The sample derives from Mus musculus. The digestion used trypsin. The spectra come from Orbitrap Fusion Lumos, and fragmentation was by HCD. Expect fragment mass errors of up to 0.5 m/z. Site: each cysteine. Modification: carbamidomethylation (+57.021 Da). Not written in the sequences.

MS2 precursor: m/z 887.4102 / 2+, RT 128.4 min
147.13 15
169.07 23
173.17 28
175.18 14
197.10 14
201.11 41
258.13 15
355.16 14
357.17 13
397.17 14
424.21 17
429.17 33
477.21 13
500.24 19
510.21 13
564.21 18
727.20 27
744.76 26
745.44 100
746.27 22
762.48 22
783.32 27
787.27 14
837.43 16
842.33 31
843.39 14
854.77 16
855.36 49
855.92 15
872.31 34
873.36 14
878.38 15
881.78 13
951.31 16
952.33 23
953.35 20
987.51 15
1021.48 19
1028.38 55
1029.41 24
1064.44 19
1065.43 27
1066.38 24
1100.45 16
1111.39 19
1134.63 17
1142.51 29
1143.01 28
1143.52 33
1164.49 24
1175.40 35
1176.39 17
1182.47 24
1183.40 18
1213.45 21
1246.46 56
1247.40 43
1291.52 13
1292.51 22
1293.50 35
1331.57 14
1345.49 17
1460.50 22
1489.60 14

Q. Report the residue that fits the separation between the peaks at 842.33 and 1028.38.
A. Spacing 186.05 -> tryptophan (W), residue mass 186.08.

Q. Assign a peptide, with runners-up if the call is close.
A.
1) SLLDVAM(ox)WDYSSNTR (confidence 0.99)

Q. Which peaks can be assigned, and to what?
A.
173.17 a2
175.18 y1
201.11 b2
258.13 y2-H2O
429.17 b4
477.21 y4
500.24 a5
510.21 b5-H2O
564.21 y5
727.20 y6
787.27 y13^2
842.33 y7
843.39 y7 M+1
878.38 p-H2O^2
1028.38 y8
1175.40 y9
1176.39 y9 M+1
1182.47 a10
1246.46 y10
1247.40 y10 M+1
1345.49 y11
1460.50 y12

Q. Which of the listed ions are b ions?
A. b2 and b4.

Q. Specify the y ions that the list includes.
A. y1, y4, y5, y6, y7, y8, y9, y10, y11, y12 and y13.

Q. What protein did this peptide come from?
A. Protein maelstrom homolog (Mael, Q8BVN9), residues 268 to 282.